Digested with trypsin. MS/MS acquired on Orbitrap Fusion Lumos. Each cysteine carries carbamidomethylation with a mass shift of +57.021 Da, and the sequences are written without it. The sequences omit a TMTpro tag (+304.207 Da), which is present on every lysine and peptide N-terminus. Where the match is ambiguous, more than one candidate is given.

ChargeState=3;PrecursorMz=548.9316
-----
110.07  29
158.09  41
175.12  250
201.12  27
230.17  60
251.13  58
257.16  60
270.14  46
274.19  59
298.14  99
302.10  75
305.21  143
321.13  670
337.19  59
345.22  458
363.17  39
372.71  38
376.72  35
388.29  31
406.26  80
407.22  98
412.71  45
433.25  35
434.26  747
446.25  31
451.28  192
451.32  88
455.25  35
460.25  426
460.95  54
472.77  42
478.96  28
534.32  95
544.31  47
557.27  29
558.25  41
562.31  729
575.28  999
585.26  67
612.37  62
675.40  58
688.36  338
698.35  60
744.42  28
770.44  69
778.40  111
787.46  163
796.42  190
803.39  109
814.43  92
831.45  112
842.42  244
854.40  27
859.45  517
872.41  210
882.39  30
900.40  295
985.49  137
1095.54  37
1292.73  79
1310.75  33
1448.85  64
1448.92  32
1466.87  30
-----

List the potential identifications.
  EQIS[Phospho]DIDDAVR, high, 99%

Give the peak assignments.
* 175.12 = y1
* 274.19 = y2
* 345.22 = y3
* 460.25 = y4
* 575.28 = y5
* 688.36 = y6
* 803.39 = y7
* 434.26 = b1
* 562.31 = b2
* 675.40 = b3
* 158.09 = y1-NH3
* 257.16 = y2-NH3
* 557.27 = y5-H2O
* 558.25 = y5-NH3
* 872.41 = y8-H3PO4
* 985.49 = y9-H3PO4
* 544.31 = b2-H2O
* 744.42 = b4-H3PO4
* 859.45 = b5-H3PO4
* 406.26 = a1
* 534.32 = a2
* 302.10 = DDA internal
* 305.21 = intact tag

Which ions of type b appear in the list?
b1, b2 and b3.

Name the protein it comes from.
Activated RNA polymerase II transcriptional coactivator p15 (Sub1, P11031), residues 115 to 125.

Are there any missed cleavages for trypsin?
No missed cleavages.